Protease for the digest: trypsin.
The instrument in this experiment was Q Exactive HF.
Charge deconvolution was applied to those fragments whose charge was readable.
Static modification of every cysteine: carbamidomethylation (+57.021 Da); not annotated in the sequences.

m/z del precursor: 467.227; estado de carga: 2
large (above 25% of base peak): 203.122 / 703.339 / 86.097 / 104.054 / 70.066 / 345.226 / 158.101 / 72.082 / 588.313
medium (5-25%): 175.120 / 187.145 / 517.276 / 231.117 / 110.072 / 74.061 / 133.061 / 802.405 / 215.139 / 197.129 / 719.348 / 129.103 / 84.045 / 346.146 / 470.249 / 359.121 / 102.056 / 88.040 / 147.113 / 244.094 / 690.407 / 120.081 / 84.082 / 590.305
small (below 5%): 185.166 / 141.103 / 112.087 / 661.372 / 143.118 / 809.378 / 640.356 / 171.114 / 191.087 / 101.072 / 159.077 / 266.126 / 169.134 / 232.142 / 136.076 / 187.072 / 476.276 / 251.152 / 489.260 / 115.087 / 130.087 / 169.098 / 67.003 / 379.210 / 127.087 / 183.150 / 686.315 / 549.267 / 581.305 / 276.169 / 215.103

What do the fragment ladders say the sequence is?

Neutral precursor mass: 932.439 Da, from m/z 467.227 at charge 2+.

Series: y; read from: C-terminus; start: water plus a proton (19.018):
y1 175.120: +156.102 = R
y2 232.142: +57.022 = G
y3 345.226: +113.084 = L/I
y5 517.276: +172.050 = possibly D + G (order not shown)
y6 588.313: +71.037 = A
y7 703.339: +115.026 = D
y8 802.405: +99.066 = V
Going from the last y ion to the whole peptide (MH+): 131.04 = M

b series, reading in from the N-terminus, initial value a proton (1.007):
b2 231.117: +230.110 = possibly E + T, or M + V (order not shown)
b3 346.146: +115.029 = D

The steps fix MVDA(172.050 Da)LGR, where a mass stands for residues that they leave open. Mass does not tell L from I, so L stands for either.

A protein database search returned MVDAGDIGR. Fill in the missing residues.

GD accounts for the 172.050 gap (calc. 172.048).
The peptide's calculated mass is 932.439 Da.

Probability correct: 0.99
Marked peaks:
72.082 Imm-V
86.097 Imm-L/I
88.040 Imm-D
104.054 Imm-M
112.087 Imm-R-NH3
143.118 internal-IG-CO
159.077 internal-DA-CO
171.114 internal-IG
175.120 y1
187.072 internal-DA
203.122 a2
215.103 internal-VD
231.117 b2
232.142 y2
244.094 internal-DAG
345.226 y3
346.146 b3
359.121 internal-DAGD
517.276 y5
588.313 y6
686.315 y7-NH3
703.339 y7
802.405 y8